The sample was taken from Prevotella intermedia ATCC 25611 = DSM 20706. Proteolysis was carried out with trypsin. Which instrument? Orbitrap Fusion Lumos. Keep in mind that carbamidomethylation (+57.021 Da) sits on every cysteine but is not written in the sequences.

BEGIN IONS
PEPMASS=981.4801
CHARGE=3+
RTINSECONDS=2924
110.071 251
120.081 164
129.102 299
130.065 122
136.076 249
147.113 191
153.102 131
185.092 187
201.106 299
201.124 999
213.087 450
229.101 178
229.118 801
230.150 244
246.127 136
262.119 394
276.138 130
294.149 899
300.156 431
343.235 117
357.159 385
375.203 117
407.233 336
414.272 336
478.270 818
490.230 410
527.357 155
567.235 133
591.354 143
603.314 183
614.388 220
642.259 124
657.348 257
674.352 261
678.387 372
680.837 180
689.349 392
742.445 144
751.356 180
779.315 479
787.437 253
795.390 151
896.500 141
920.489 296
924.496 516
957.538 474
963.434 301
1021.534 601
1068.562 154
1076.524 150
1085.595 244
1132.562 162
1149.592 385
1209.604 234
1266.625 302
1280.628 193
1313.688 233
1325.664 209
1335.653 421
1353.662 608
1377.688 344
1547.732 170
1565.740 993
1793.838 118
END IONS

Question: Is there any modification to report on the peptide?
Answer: The answer is yes: oxidation to kynurenine on W4 and oxidation on M26.

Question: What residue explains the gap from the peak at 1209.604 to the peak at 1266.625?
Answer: Measured gap 57.021 versus residue mass 57.021: a match to glycine (G).

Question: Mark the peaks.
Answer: 110.071 (Imm-H) | 129.102 (y1-18) | 147.113 (y1) | 185.092 (int SP) | 201.106 (int PM-28) | 201.124 (a2) | 213.087 (int PD) | 229.101 (int PM) | 229.118 (b2) | 230.150 (y2-64) | 262.119 (int AW(kyn)) | 276.138 (y2-18) | 294.149 (y2) | 300.156 (b3) | 343.235 (y3-64) | 357.159 (int PMQ) | 375.203 (int LAW(kyn)) | 407.233 (y3) | 414.272 (y4-64) | 478.270 (y4) | 490.230 (b4) | 527.357 (y5-64) | 591.354 (y5) | 603.314 (b5) | 614.388 (y6-64) | 657.348 (y12-64^2+) | 674.352 (b6) | 678.387 (y6) | 680.837 (y12-17^2+) | 689.349 (y12^2+) | 742.445 (y7-64) | 787.437 (b7) | 795.390 (y14^2+) | 896.500 (a8) | 920.489 (y8) | 924.496 (b8) | 957.538 (y9-64) | 1021.534 (y9) | 1085.595 (y10-64) | 1132.562 (y10-17) | 1149.592 (y10) | 1209.604 (b11) | 1266.625 (b12) | 1280.628 (y11) | 1313.688 (y12-64) | 1325.664 (a13) | 1335.653 (b13-18) | 1353.662 (b13) | 1377.688 (y12) | 1547.732 (b15-18) | 1565.740 (b15) | 1793.838 (b17)

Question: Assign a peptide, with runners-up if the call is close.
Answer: DLAW(kyn)IALHGPMGSPDPMQTNQSIAIM(ox)K
Estimated probability: 90%

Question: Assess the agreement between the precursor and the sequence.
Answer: theoretical_mz=981.4785; error=+1.6 ppm.

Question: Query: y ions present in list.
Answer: y1, y2, y3, y4, y5, y6, y8, y9, y10, y11, y12 and y14.

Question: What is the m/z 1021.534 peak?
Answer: The peak at m/z 1021.534 belongs to y9, i.e. the last 9 residues (TNQSIAIMK), charge 1+.

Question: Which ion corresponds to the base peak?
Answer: Peak m/z 201.124 -> a2: the first 2 residues (DL), charge 1+, minus CO.